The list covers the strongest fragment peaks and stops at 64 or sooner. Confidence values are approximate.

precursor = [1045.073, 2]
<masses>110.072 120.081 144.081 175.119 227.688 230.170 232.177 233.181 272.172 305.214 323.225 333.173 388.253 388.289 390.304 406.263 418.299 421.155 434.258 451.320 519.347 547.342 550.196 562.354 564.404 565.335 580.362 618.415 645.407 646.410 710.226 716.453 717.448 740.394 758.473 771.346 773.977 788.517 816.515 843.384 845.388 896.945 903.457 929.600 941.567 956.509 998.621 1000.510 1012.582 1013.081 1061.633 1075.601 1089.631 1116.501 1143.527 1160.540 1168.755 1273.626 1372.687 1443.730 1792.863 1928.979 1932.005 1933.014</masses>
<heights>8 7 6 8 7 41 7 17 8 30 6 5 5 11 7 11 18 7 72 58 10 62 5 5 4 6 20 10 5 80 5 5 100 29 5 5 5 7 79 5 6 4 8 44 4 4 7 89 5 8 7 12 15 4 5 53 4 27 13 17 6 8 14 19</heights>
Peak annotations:
y1: 451.320
y2: 580.362
y3: 740.394
y4: 903.457
y5: 1000.510
y6: 1160.540
y7: 1273.626
y8: 1372.687
y9: 1443.730
b1: 434.258
b2: 547.342
b3: 646.410
b4: 717.448
b5: 816.515
b6: 929.600
b7: 1089.631
y2-H2O: 562.354
a1: 406.263
a2: 519.347
a3: 618.415
a5: 788.517
a7: 1061.633
int C[+57.0215]PY: 421.155
int PYC[+57.0215]E: 550.196
whole tag: 305.214
Putative peptide: [+304.2071]-ELVAVIC[+57.0215]PYC[+57.0215]EK[+304.2071]
Confidence: 99%
PTMs: a TMTpro tag on the N-terminus, carbamidomethylation on C7, carbamidomethylation on C10 and a TMTpro tag on K12
Matched intensity: 73%
Neutral mass: 2088.131 Da

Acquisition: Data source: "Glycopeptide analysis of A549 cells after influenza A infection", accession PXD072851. Experimental condition: organism: Homo sapiens; influenza A virus; strain: A549; material: cells; fraction: F14. For digestion, trypsin was used. Fragmentation technique: HCD.